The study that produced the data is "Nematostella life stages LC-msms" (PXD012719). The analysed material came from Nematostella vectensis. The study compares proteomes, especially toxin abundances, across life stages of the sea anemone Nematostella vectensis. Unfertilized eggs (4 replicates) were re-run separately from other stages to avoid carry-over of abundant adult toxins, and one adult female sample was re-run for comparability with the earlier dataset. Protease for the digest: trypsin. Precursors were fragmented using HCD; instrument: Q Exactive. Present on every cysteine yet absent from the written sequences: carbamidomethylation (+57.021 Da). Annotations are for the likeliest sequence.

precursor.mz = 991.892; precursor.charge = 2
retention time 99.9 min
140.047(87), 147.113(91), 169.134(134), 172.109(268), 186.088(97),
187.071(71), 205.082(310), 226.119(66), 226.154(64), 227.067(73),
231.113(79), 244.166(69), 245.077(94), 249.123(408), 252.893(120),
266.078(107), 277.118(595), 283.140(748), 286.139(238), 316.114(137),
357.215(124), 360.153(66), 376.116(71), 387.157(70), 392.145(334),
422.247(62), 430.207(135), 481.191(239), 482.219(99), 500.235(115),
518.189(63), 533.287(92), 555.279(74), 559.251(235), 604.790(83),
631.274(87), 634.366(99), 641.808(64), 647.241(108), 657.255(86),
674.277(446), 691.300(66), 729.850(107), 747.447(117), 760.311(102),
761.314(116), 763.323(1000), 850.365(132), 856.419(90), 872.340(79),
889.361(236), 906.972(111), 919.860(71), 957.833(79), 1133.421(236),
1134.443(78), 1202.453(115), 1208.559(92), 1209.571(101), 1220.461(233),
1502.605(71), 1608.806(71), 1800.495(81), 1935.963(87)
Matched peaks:
205.082: y(2) +DA
481.191: y(4) +FE
763.323: y(7) +PGQ
850.365: y(8) +S
286.139: b(3) +IGD
500.235: b(5) +VD
631.274: b(6) +M
760.311: b(7) +E
889.361: b(8) +E
1133.421: b(10) +ED
1220.461: b(11) +S
1502.605: b(14) +PGQ
187.071: y(2)-H2O
316.114: y(3)-H2O
482.219: b(5)-H2O
1202.453: b(11)-H2O
283.140: internal-PGQ
376.116: internal-DME
392.145: internal-FED
430.207: internal-PGQF
559.251: internal-PGQFE
674.277: internal-PGQFED
Proposed peptide: IGDVDMEEEDSPGQFEDA
Match confidence: 99%
Molecular formula: C81H119N19O37S
Intensity explained: 53%
Source protein: Methylosome subunit pICln (NEMVEDRAFT_v1g240068, A7RR20)
Species: Nematostella vectensis
Precursor neutral mass: 1981.769 Da
Order not fixed by the main ion series: I1-D3, V4-D5, E9-D10, P12-Q14, F15-E16, D17-A18